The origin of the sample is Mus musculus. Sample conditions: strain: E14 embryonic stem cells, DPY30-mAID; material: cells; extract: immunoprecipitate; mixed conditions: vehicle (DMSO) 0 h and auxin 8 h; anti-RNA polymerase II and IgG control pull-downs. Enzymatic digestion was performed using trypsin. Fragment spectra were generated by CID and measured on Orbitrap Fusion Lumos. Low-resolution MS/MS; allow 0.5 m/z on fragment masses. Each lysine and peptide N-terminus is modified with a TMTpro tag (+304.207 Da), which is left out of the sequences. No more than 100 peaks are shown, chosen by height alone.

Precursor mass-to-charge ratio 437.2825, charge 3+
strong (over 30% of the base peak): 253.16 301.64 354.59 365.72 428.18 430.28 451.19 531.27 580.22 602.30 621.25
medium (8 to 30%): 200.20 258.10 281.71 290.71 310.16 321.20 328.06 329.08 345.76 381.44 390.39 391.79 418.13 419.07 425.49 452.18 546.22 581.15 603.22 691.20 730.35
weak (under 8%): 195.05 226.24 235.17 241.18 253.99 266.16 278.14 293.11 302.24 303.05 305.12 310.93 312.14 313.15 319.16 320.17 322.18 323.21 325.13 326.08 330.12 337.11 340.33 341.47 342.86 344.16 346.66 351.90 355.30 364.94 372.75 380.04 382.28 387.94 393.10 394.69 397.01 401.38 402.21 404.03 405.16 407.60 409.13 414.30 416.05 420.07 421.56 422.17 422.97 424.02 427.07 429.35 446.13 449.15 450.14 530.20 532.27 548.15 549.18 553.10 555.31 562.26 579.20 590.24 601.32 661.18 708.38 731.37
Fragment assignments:
451.19	y1
580.22	y2
290.71	y2++
354.59	y4++
390.39	y5++
418.13	b1
531.27	b2
602.30	b3
730.35	b5
365.72	b5++
430.28	b6++
562.26	y2-H2O
345.76	y4-H2O++
452.18	y1 isotope
532.27	b2 isotope
581.15	y2 isotope
603.22	b3 isotope
731.37	b5 isotope
Peptide: LLAAGEK
Posterior probability: 99%
Alternative assignments: none
Formula: C47[13C]14H106N10[15N]4O16
Calculated monoisotopic mass: 1308.8262 Da
Error: -0.4 ppm
Bond coverage: 5 of 6
Protein match: Uncharacterized protein (Gypc, Q3TRT9)
Location: 2-8
Taxon: Mus musculus
Neutral mass: 1308.826 Da